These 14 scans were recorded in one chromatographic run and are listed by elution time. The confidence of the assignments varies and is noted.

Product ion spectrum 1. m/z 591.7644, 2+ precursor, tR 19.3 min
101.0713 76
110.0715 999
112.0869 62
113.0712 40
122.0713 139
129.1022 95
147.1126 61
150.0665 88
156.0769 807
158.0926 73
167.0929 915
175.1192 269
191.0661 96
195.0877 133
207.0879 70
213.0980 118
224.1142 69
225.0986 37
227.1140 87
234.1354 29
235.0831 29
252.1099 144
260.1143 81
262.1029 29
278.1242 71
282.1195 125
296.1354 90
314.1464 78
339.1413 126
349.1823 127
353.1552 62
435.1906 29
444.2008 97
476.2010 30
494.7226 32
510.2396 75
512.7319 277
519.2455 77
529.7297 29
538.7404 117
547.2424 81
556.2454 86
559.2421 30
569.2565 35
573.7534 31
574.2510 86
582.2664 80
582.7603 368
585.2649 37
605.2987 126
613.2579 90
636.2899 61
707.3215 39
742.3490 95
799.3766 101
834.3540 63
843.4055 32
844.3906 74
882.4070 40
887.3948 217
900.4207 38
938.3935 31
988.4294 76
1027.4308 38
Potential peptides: {"ASHGH(cam)SAESSR": "75%", "other": "25%"}
Ion assignments: Imm-H = 110.0715, Imm-R-17 = 112.0869, y1-17 = 158.0926, y1 = 175.1192, b3-18 = 278.1242, int(SHG) = 282.1195, b3 = 296.1354, int(GH(cam)S) = 339.1413, y3 = 349.1823, b4 = 353.1552, y8-18^2+ = 435.1906, y8^2+ = 444.2008, int(SHGH(cam)) = 476.2010, y9^2+ = 512.7319, b5 = 547.2424, y10^2+ = 556.2454, precursor-18^2+ = 582.7603, y6 = 636.2899, b8 = 834.3540, y8 = 887.3948

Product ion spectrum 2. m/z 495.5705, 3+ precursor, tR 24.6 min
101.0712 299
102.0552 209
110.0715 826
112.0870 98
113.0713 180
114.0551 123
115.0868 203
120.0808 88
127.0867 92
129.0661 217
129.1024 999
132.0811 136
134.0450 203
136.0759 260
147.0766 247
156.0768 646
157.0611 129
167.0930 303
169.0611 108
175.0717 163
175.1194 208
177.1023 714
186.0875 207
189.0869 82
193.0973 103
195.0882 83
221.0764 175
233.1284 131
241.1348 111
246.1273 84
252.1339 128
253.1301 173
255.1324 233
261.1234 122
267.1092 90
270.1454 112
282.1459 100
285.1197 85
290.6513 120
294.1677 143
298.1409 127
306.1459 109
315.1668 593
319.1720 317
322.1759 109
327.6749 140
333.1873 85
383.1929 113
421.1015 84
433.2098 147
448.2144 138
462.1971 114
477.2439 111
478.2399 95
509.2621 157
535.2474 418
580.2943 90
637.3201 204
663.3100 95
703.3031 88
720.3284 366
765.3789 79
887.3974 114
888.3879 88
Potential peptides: {"RHSQAGQGQSEGSR": "99%"}
Bonds covered: 10 of 13 | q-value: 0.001 | Taxon: Homo sapiens | Order not fixed by the main ion series: R1-H2, S3-Q4, G12-S13
Ion assignments: Imm-Q = 101.0712, Imm-E = 102.0552, Imm-H = 110.0715, Imm-R-17 = 112.0870, y1 = 175.1194, b4-18^2+ = 246.1273, b4^2+ = 255.1324, b5^2+ = 290.6513, b2 = 294.1677, y3 = 319.1720, b7^2+ = 383.1929, y4 = 448.2144, b4 = 509.2621, y5 = 535.2474, b5 = 580.2943, b6 = 637.3201, y6 = 663.3100, y7-17 = 703.3031, y7 = 720.3284, b7 = 765.3789, y9-18 = 887.3974, y9-17 = 888.3879

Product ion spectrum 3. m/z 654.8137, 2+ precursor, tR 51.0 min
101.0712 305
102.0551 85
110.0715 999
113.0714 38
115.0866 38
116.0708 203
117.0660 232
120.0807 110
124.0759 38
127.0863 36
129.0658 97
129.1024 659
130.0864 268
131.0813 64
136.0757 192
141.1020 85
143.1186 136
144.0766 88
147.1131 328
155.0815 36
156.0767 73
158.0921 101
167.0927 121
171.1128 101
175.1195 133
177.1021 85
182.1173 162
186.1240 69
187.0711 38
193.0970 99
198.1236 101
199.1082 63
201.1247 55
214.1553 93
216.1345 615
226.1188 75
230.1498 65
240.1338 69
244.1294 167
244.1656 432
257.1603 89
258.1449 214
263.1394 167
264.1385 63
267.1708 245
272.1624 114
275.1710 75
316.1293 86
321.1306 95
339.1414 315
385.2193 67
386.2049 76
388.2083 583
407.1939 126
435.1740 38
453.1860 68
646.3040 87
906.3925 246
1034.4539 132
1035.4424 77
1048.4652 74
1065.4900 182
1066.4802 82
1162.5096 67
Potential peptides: {"(cam)-SVEDRFDQQK": "35%", "other": "65%"}
Ion assignments: Imm-Q = 101.0712, Imm-E = 102.0551, a1 = 117.0660, Imm-F = 120.0807, y1-18 = 129.1024, y1-17 = 130.0864, y1 = 147.1131, a2 = 216.1345, b2-18 = 226.1188, b2 = 244.1294, y2-18 = 257.1603, y2-17 = 258.1449, y2 = 275.1710, y3-18 = 385.2193, y3-17 = 386.2049, precursor-17^2+ = 646.3040, b7 = 906.3925, b8 = 1034.4539, y8-17 = 1048.4652, y8 = 1065.4900, b9 = 1162.5096

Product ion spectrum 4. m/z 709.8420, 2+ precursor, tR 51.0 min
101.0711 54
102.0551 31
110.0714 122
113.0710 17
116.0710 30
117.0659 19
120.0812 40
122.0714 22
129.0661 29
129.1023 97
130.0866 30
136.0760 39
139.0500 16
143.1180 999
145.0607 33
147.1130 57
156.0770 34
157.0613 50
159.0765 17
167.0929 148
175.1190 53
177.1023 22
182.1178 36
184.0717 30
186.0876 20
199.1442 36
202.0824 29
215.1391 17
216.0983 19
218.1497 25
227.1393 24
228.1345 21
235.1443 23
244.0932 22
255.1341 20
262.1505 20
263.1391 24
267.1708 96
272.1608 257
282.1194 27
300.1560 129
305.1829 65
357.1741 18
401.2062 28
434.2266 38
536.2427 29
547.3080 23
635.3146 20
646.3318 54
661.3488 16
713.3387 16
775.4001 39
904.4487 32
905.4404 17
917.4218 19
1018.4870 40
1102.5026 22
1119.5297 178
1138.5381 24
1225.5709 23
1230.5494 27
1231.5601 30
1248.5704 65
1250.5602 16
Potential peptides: {"(cam)-IETNENNLESAK": "80%", "other": "20%"}
Ion assignments: Imm-E = 102.0551, y1-18 = 129.1023, y1-17 = 130.0866, a1 = 143.1180, y1 = 147.1130, int(SA) = 159.0765, int(TN) = 216.0983, y2 = 218.1497, int(NL) = 228.1345, int(NE) = 244.0932, a2 = 272.1608, b2 = 300.1560, y3 = 305.1829, b3 = 401.2062, y4 = 434.2266, y5 = 547.3080, y6 = 661.3488, y7 = 775.4001, y8 = 904.4487, y9 = 1018.4870, y10-17 = 1102.5026, y10 = 1119.5297, y11-18 = 1230.5494, y11-17 = 1231.5601, y11 = 1248.5704

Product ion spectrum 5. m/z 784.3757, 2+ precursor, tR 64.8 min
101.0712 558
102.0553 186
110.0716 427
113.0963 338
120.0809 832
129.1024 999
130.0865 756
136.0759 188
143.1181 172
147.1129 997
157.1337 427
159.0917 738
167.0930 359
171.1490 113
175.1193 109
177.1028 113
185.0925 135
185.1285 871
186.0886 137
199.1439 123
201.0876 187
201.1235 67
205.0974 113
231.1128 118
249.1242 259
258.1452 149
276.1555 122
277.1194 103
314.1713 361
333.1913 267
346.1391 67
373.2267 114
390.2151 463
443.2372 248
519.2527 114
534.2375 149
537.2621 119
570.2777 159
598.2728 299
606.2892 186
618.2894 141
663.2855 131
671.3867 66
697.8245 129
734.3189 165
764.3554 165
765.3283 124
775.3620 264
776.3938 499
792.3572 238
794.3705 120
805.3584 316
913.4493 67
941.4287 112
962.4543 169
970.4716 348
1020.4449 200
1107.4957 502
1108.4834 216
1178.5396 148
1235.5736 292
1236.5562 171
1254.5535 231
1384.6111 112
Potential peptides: {"FGQGAHH(cam)GLSEGWK": "70%", "other": "30%"}
Ion assignments: Imm-Q = 101.0712, Imm-E = 102.0553, Imm-H = 110.0716, Imm-F = 120.0809, y1-18 = 129.1024, y1-17 = 130.0865, y1 = 147.1129, Imm-W = 159.0917, a2 = 177.1028, int(GQ) = 186.0886, int(LS) = 201.1235, b2 = 205.0974, int(GLS) = 258.1452, y2 = 333.1913, y3 = 390.2151, y4 = 519.2527, a6 = 570.2777, b6 = 598.2728, y5 = 606.2892, b12^2+ = 618.2894, a7 = 764.3554, precursor-18^2+ = 775.3620, y7 = 776.3938, b7 = 792.3572, b9 = 962.4543, y8 = 970.4716, b11 = 1178.5396, b12 = 1235.5736

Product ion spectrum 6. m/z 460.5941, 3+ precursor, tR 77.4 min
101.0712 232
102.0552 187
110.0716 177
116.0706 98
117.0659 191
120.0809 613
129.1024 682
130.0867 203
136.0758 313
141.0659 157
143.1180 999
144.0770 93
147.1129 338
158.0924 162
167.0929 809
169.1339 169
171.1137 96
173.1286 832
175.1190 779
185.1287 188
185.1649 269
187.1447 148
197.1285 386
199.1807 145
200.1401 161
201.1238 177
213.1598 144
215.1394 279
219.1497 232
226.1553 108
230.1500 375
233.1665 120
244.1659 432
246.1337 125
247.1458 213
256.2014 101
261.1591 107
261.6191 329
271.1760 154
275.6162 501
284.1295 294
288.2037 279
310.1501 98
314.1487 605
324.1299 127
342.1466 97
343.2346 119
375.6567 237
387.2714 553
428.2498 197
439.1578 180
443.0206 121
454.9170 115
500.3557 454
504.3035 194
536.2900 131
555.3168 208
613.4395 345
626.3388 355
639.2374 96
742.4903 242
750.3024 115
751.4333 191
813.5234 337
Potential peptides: {"KDEH(cam)AELIVLR": "75%", "other": "25%"}
Ion assignments: Imm-E = 102.0552, Imm-H = 110.0716, y1-17 = 158.0924, y1 = 175.1190, y2-17 = 271.1760, b4-17^2+ = 275.6162, b4^2+ = 284.1295, y2 = 288.2037, b6-17^2+ = 375.6567, y3 = 387.2714, int(DEH(cam)) = 439.1578, precursor-17^3+ = 454.9170, y4 = 500.3557, y8^2+ = 504.3035, y5 = 613.4395, y10^2+ = 626.3388, b6-17 = 750.3024, y7 = 813.5234

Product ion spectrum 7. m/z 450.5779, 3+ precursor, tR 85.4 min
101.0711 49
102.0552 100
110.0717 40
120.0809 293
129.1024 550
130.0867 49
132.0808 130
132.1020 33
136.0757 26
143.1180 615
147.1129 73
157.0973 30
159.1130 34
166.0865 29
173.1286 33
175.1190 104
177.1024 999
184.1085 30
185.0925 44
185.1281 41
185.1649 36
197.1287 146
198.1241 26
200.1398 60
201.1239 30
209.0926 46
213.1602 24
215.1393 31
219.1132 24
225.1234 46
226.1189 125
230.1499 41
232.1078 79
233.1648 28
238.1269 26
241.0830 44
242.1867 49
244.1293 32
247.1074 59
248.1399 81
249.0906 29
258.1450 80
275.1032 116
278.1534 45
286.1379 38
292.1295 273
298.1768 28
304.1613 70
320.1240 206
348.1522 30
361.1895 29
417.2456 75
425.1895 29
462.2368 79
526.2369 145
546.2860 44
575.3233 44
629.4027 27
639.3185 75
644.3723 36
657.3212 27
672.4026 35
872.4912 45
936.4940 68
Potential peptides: {"(carb)-IEKPSLLTM(ox)MK": "65%", "other": "35%"}
Ion assignments: Imm-E = 102.0552, a1 = 129.1024, y1-17 = 130.0867, y1 = 147.1129, b1 = 157.0973, a2 = 258.1450, y2 = 278.1534, b2 = 286.1379, y3-64 = 361.1895, y3 = 425.1895, y4-64 = 462.2368, y4 = 526.2369, y5-64 = 575.3233, y5 = 639.3185, y8-64 = 872.4912, y8 = 936.4940

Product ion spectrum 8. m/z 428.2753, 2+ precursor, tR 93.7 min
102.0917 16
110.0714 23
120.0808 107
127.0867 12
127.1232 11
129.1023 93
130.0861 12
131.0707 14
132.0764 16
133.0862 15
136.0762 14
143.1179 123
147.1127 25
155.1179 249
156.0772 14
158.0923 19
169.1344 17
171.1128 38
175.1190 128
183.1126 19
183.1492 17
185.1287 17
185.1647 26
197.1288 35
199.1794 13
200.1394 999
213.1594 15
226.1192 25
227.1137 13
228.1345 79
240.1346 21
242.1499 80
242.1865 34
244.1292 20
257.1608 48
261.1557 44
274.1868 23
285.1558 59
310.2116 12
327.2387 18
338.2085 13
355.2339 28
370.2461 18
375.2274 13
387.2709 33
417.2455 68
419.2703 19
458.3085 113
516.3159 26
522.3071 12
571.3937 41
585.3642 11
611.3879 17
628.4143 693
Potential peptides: {"(cam)-GIGLAIVR": "70%", "other": "30%"}
Ion assignments: int(IG-28) = 143.1179, y1-17 = 158.0923, int(IG) = 171.1128, y1 = 175.1190, int(LA) = 185.1287, int(IV-28) = 185.1647, a2 = 200.1394, int(IV) = 213.1594, b2 = 228.1345, int(GLA) = 242.1499, a3 = 257.1608, y2 = 274.1868, b3 = 285.1558, int(IGLA) = 355.2339, y3-17 = 370.2461, y3 = 387.2709, precursor-18^2+ = 419.2703, y4 = 458.3085, y5 = 571.3937, y6-17 = 611.3879, y6 = 628.4143

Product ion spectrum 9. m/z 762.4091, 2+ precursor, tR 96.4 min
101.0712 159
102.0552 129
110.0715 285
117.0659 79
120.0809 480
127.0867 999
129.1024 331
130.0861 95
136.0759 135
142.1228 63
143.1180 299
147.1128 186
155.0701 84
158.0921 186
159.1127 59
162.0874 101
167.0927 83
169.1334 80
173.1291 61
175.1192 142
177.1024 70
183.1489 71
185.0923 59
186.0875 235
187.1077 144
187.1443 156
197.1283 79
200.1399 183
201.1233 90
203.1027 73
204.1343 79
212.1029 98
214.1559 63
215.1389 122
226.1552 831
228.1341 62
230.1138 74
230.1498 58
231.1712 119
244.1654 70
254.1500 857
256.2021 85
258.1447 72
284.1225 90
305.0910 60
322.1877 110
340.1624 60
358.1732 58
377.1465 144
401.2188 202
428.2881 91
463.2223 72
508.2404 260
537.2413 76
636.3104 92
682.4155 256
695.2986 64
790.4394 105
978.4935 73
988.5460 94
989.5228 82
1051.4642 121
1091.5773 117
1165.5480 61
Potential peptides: {"(cam)-GAVHDVKDVLDSVL": "25%", "GAVH(cam)DVKDVLDSVL": "15%", "other": "60%"}
Positional isomers that this scan does not fully resolve.
Ion assignments for the leading candidate: Imm-H = 110.0715, a2 = 158.0921, b2 = 186.0875, y2 = 231.1712, b5 = 537.2413, b6 = 636.3104, b9 = 978.4935, b10 = 1091.5773

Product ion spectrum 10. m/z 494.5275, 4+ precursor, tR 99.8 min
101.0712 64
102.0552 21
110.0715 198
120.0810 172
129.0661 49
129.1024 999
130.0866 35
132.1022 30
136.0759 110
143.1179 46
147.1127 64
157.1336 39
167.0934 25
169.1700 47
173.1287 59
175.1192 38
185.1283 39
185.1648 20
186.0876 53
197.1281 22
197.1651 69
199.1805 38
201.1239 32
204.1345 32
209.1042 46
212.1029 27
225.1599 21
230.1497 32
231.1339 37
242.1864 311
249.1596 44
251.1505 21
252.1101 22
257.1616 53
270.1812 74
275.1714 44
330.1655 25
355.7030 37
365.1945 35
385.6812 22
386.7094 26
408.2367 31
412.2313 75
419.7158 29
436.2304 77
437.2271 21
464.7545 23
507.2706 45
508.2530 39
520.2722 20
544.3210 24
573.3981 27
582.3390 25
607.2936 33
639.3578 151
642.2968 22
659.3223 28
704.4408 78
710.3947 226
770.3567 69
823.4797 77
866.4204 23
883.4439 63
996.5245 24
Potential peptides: {"(cam)-VLYLHNNQLLAGGLHAGK": "70%", "other": "30%"}
Ion assignments: Imm-Q = 101.0712, Imm-H = 110.0715, int(AG) = 129.0661, a1 = 129.1024, y1-17 = 130.0866, Imm-Y = 136.0759, y1 = 147.1127, int(LA-28) = 157.1336, int(LA) = 185.1283, int(AGG) = 186.0876, y2 = 204.1345, int(HA) = 209.1042, a2 = 242.1864, int(LH) = 251.1505, int(HN) = 252.1101, y3-18 = 257.1616, b2 = 270.1812, y3 = 275.1714, y8^2+ = 355.7030, int(LHN) = 365.1945, y4 = 412.2313, b8^2+ = 520.2722, y6 = 582.3390, y7 = 639.3578, y8 = 710.3947, y9 = 823.4797

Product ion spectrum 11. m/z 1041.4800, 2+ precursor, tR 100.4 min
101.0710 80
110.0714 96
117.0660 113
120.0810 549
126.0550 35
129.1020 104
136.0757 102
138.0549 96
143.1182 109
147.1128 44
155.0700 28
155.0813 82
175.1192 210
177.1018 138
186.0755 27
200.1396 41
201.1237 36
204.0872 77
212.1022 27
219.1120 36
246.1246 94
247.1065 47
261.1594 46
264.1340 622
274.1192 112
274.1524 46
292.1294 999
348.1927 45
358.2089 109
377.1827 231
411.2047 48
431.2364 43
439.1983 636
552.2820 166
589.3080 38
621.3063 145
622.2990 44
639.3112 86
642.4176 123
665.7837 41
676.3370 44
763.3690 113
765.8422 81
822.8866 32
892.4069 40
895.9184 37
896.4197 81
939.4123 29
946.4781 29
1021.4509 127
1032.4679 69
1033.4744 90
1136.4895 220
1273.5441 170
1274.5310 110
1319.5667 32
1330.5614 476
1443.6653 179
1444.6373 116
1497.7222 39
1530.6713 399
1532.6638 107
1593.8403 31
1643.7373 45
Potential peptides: {"(cam)-SFFISLGHDEESSGTGAQR": "70%", "other": "30%"}
Ion assignments: Imm-Q = 101.0710, Imm-H = 110.0714, a1 = 117.0660, Imm-F = 120.0810, y1 = 175.1192, int(IS) = 201.1237, int(FI) = 261.1594, a2 = 264.1340, b2-18 = 274.1192, b2 = 292.1294, int(FIS) = 348.1927, a3 = 411.2047, y4 = 431.2364, b3 = 439.1983, b4 = 552.2820, y6 = 589.3080, b5-18 = 621.3063, b5 = 639.3112, y13^2+ = 665.7837, y7 = 676.3370, y8 = 763.3690, y15^2+ = 765.8422, y9 = 892.4069, y17^2+ = 895.9184, b8 = 946.4781, y10 = 1021.4509, precursor-18^2+ = 1032.4679, y11 = 1136.4895, y12 = 1273.5441, y13 = 1330.5614, y15 = 1530.6713, b14-18 = 1532.6638

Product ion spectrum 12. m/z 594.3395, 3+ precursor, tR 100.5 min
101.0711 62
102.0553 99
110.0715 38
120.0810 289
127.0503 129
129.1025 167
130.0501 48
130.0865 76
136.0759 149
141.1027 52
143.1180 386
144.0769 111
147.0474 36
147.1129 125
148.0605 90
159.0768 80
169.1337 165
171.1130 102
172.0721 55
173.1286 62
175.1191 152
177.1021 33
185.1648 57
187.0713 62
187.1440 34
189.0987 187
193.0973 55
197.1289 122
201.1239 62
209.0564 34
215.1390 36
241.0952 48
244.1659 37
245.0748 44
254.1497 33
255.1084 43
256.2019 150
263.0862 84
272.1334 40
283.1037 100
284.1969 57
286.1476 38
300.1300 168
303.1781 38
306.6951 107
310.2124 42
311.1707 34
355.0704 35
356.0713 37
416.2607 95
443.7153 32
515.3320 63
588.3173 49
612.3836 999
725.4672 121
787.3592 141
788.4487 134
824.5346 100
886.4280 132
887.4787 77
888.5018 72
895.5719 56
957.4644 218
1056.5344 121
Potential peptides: no peptide assigned

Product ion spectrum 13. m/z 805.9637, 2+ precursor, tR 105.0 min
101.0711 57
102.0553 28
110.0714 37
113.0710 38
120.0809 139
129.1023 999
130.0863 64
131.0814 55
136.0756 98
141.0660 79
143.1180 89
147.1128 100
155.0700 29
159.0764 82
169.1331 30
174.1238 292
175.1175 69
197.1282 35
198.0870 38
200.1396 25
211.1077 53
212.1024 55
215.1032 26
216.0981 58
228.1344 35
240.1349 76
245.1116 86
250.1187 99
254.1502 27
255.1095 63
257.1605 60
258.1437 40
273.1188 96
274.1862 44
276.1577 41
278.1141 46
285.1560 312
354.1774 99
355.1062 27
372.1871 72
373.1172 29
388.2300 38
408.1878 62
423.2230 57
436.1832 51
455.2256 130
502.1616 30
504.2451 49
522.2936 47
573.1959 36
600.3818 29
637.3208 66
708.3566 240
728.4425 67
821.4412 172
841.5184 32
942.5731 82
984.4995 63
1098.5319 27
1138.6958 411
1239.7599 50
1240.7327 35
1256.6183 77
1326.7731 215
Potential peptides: {"(cam)-VQSTPVTIQVINVR": "75%", "other": "25%"}
Ion assignments: Imm-Q = 101.0711, a1 = 129.1023, int(PV-28) = 169.1331, y1 = 175.1175, int(PV) = 197.1282, int(QS-18) = 198.0870, int(QV-28) = 200.1396, int(QS) = 216.0981, int(QV) = 228.1344, a2 = 257.1605, y2 = 274.1862, b2 = 285.1560, b3-18 = 354.1774, b3 = 372.1871, y3 = 388.2300, b4-18 = 455.2256, y5 = 600.3818, y6 = 728.4425, y7 = 841.5184, y8 = 942.5731, y10 = 1138.6958, y12 = 1326.7731

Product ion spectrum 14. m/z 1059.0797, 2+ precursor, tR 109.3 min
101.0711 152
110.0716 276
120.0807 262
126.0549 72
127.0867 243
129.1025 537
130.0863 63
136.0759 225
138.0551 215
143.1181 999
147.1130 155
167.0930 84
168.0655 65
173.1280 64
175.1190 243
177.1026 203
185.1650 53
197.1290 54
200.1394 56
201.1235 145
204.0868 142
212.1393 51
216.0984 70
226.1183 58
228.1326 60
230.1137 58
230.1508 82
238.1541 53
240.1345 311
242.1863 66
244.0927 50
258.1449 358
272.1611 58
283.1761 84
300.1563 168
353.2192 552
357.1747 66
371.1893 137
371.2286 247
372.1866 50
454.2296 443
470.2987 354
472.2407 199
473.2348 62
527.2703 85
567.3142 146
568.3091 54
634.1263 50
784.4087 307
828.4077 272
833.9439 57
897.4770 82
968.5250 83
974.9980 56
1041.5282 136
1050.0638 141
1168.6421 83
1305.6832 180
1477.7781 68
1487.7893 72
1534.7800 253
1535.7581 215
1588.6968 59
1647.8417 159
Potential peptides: {"(cam)-ISLVLGGDHSLAIGSISGHAR": "70%", "other": "30%"}
Ion assignments: Imm-H = 110.0716, a1 = 143.1181, int(SL-28) = 173.1280, y1 = 175.1190, int(SL) = 201.1235, int(LGG) = 228.1326, a2 = 230.1508, b2-18 = 240.1345, b2 = 258.1449, int(SLA) = 272.1611, b3-18 = 353.2192, b3 = 371.2286, b4 = 470.2987, y5 = 527.2703, y8 = 784.4087, y9 = 897.4770, y10 = 968.5250, precursor-18^2+ = 1050.0638, y12 = 1168.6421, y13 = 1305.6832, b15 = 1477.7781, y16 = 1534.7800, y17 = 1647.8417

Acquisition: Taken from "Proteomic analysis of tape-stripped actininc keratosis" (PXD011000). Derived from Homo sapiens. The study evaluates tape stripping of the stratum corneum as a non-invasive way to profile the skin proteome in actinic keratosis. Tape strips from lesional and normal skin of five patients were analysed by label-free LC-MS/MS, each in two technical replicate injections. Experimental condition: material: skin stratum corneum (tape strip); clinical group: actinic keratosis lesion. Digestion enzyme: trypsin. Fragmentation was carried out by HCD, with Q Exactive as the instrument.